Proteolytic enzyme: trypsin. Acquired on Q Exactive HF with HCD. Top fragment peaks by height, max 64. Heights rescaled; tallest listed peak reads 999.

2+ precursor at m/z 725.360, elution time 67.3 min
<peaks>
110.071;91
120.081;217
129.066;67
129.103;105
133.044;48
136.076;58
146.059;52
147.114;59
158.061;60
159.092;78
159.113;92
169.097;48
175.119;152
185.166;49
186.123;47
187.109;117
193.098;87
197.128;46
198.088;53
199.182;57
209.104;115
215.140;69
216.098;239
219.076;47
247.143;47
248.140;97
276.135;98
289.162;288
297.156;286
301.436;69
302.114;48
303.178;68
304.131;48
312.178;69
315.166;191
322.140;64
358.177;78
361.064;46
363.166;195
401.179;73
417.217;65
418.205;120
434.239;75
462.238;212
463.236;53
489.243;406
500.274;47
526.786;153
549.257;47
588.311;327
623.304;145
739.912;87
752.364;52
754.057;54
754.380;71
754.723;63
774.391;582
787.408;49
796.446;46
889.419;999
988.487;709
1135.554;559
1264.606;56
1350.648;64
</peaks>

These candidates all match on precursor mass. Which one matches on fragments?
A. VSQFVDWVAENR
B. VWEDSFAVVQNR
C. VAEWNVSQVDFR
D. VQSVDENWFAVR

VSQFVDWVAENR, listed as A. b and y ions matched: 13 for A, 4 for B, 2 for C and 4 for D.

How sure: 99%
Peak identities: 889.42 = y7 | 988.49 = y8 | 774.39 = y6 | 1135.55 = y9 | 489.24 = y4 | 588.31 = y5 | 289.16 = y2 | 297.16 = b3-H2O | 216.10 = SQ internal | 120.08 = imm F | 462.24 = b4 | 363.17 = SQF internal | 315.17 = b3 | 175.12 = y1 | 623.30 = y10-H2O++ | 418.21 = y3 | 187.11 = b2 | 276.14 = QF internal | 248.14 = QF-CO internal | 159.11 = a2 | 159.09 = imm W | 434.24 = a4 | 401.18 = y3-NH3 | 1350.65 = y11 | 198.09 = SQ-H2O internal | 169.10 = b2-H2O | 302.11 = DW internal | 247.14 = FV internal